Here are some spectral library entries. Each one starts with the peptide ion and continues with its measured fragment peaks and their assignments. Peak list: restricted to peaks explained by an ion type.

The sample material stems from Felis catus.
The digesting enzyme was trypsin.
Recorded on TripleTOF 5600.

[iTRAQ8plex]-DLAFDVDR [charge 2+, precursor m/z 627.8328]
* 175.119 424 <y1>
* 273.119 86 <y2-NH3>
* 305.212 38 <whole tag>
* 334.141 47 <int AFD>
* 372.192 33 <y3-NH3>
* 389.214 412 <y3>
* 420.241 414 <b1>
* 504.239 38 <y4>
* 533.317 123 <b2>
* 576.369 42 <a3>
* 604.367 97 <b3>
* 751.433 41 <b4>
* 835.417 294 <y7>
* 866.450 249 <b5>
* 1080.566 35 <b7>
* 1254.665 999 <precursor>
Match probability: 0.99